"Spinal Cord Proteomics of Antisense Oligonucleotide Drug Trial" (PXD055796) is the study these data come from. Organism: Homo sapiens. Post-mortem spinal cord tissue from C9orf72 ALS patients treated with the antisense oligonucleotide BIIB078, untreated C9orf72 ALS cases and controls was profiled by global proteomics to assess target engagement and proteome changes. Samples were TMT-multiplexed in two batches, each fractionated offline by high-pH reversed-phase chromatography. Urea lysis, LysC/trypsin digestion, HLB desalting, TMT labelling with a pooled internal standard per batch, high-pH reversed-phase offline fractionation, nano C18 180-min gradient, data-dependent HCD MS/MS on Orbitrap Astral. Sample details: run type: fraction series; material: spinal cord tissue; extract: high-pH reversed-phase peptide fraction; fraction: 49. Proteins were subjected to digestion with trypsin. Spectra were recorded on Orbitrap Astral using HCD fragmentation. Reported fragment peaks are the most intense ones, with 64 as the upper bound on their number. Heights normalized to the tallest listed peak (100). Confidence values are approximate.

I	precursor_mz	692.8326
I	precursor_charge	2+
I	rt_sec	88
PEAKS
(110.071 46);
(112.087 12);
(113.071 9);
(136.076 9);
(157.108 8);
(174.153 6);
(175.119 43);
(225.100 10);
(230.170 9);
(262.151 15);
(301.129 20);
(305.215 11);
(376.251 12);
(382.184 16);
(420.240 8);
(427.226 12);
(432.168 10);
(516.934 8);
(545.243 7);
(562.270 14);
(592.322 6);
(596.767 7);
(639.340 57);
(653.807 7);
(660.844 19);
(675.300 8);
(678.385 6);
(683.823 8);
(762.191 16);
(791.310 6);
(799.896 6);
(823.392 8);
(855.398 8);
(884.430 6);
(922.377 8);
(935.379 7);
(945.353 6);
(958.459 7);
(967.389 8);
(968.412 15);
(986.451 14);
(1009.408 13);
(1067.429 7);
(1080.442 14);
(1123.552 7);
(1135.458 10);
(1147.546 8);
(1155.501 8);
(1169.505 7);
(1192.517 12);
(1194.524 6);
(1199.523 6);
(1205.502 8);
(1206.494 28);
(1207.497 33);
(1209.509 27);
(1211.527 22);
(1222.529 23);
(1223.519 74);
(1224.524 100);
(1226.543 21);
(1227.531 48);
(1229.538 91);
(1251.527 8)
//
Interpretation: [TMTpro]-ASNDMYHSR, 99%
Modified residues: a TMTpro tag on the N-terminus
Molecular formula: C51[13C]7H90N16[15N]2O19S
Precursor error: -1.4 ppm
Cleavages seen: 6 of 8
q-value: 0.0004
Protein match: Cystatin-C (CST3, P01034)
Residues: 63-71
Residues whose order the peaks leave open: N3-M5
What each peak is: 175.119 (y1); 262.151 (y2); 562.270 (y4); 922.377 (y7); 1009.408 (y8); 376.251 (b1); 823.392 (b5); 986.451 (b6); 157.108 (y1-H2O); 382.184 (y3-NH3); 545.243 (y4-NH3); 675.300 (y5-H2O); 791.310 (y6-NH3); 1192.517 (b8-H2O); 596.767 (b8-H2O++); 958.459 (a6); 683.823 (precursor-H2O++); 432.168 (int MYH); 110.071 (immonium H); 112.087 (immonium R-NH3); 136.076 (immonium Y); 305.215 (whole tag)